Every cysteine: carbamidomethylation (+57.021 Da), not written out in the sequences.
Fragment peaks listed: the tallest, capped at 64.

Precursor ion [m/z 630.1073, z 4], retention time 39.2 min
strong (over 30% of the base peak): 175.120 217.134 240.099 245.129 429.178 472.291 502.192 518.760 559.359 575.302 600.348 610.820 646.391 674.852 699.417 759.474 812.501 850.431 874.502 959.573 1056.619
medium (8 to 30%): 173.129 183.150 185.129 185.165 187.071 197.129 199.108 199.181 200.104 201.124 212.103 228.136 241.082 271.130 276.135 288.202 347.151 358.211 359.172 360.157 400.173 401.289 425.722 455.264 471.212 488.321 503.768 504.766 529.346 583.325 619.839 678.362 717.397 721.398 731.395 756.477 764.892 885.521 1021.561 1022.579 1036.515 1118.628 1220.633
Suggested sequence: HGRWAIEWLAQLPFLVQPTVR (0.99)
Modifications: none
Molecular formula: C120H181N33O27
Calculated monoisotopic mass: 2516.3805 Da
Share of listed intensity explained: 54%
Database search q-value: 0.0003
Measured neutral mass: 2516.400 Da
Residues the ladder does not order: H1-I6, P18-V20
Annotation:
int TV-CO	173.129
y1	175.120
int AI	185.129
int PT	199.108
int AQ	200.104
int TV	201.124
int PF-CO	217.134
y4-NH3 2+	228.136
int PF	245.129
y3-NH3	358.211
b7 2+	425.722
y4-NH3	455.264
y4	472.291
b8 2+	518.760
b9 2+	575.302
y5-NH3	583.325
y5	600.348
b10 2+	610.820
b11 2+	674.852
y6	699.417
b6	721.398
b12 2+	731.395
y7	812.501
b7	850.431
y8	959.573
b8	1036.515
y9	1056.619
b10	1220.633

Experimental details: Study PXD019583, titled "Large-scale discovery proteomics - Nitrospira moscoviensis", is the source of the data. Sample species: Nitrospira moscoviensis. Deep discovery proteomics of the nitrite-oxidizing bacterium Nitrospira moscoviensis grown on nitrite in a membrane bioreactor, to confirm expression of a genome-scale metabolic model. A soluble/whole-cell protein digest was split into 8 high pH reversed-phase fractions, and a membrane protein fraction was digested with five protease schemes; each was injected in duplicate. Conditions of this sample: strain: M-1; genome: NZ_CP011801.1; material: cells; medium: NOB mineral salts medium with nitrite; setting: membrane bioreactor, steady state; extract: membrane protein fraction (DDM solubilised). Enzymatic digestion was performed using trypsin. The instrument was Q Exactive.